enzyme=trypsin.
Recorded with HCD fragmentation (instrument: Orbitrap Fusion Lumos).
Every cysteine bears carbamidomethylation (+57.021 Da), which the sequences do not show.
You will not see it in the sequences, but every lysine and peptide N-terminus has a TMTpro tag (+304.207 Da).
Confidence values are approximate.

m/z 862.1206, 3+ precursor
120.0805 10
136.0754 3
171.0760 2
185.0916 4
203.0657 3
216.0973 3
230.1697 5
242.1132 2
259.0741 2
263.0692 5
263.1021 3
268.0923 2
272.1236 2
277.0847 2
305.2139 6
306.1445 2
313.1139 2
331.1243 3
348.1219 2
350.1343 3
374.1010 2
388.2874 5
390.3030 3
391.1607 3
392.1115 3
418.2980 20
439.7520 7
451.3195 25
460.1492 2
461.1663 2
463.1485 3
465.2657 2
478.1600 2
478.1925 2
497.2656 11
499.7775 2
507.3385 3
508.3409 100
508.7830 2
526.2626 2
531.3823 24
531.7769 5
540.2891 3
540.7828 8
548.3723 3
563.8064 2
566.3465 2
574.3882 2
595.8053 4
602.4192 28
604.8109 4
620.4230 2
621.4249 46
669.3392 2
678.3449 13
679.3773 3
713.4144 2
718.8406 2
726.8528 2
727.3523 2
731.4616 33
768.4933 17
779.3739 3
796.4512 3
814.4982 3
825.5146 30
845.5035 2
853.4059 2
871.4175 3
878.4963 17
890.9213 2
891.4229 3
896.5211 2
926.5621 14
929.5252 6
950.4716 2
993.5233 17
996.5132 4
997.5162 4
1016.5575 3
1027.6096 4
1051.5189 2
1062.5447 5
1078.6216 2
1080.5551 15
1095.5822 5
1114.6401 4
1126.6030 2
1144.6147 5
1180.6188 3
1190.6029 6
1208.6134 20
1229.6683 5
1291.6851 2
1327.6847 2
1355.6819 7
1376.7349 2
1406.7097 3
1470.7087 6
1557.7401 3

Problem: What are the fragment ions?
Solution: 120.08 F immonium, 203.07 int. DS, 216.10 int. SQ, 259.07 int. EM[+15.9949]-H2O, 263.07 int. M[+15.9949]D, 263.10 int. FD, 277.08 int. EM[+15.9949], 305.21 tag ion, 306.14 int. TGF, 313.11 int. DSQ-H2O, 331.12 int. DSQ, 348.12 int. AEM[+15.9949], 350.13 int. FDS, 374.10 int. EM[+15.9949]D-H2O, 390.30 a1, 391.16 int. QFD, 392.11 int. EM[+15.9949]D, 418.30 b1, 451.32 y1, 463.15 int. AEM[+15.9949]D, 478.16 int. M[+15.9949]DSQ, 478.19 int. DSQF, 508.34 y2, 531.38 b2, 602.42 b3, 621.42 y3, 731.46 b4, 768.49 y4, 814.50 b5-CH4SO, 825.51 y5, 878.50 b5, 926.56 y6, 929.53 b6-CH4SO, 993.52 b6, 1016.56 b7-CH4SO, 1027.61 y7, 1062.54 b7-H2O, 1080.56 b7, 1114.64 y8, 1144.61 b8-CH4SO, 1180.62 a8, 1190.60 b8-H2O, 1208.61 b8, 1229.67 y9, 1291.69 b9-CH4SO, 1327.68 a9, 1355.68 b9, 1376.73 y10, 1406.71 b10-CH4SO, 1470.71 b10, 1557.74 b11

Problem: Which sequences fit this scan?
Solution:
- LLAEM[+15.9949]DSQFDSTTGFLGK - 99%

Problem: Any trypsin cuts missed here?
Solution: None present.